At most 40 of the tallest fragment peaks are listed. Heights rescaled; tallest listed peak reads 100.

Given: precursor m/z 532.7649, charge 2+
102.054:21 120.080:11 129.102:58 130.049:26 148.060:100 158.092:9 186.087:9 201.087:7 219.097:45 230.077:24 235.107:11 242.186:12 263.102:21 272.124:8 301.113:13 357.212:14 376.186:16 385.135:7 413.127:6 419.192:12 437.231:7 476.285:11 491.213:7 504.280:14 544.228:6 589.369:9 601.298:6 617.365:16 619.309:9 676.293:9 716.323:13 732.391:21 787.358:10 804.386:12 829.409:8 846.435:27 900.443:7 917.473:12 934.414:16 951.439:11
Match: IKDFLDNAE - 99%
Backbone bonds with an ion: 8 of 8; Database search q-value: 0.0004; Source protein: Cell division protein FtsA (ftsA, A5FIX0); Species: Flavobacterium johnsoniae; Observed mass: 1063.515 Da
Assignments: {"y1": 148.060, "y2": 219.097, "b7": 846.435, "y1-18": 130.049, "int DN": 230.077, "b6": 732.391, "int DF": 263.102, "immonium E": 102.054, "int DFL": 376.186, "b5": 617.365, "y8-17": 934.414, "b4": 504.280, "b3": 357.212, "int DNA": 301.113, "b2": 242.186, "b8": 917.473, "y8": 951.439, "a4": 476.285, "immonium F": 120.080, "int DF-28": 235.107, "a5": 589.369, "int NA": 186.087, "int NA-28": 158.092, "b7-17": 829.409, "b8-17": 900.443, "y2-18": 201.087, "int DFLD": 491.213, "y5-17": 544.228}

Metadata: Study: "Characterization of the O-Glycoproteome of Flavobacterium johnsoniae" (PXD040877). Sample species: Flavobacterium johnsoniae UW101. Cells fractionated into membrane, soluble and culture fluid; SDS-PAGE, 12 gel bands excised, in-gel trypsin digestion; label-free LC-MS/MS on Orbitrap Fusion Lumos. Recorded for this sample: strain: UW101; extract: SDS-PAGE gel bands, trypsin digest. Enzyme: trypsin. Data were collected on Orbitrap Fusion Lumos.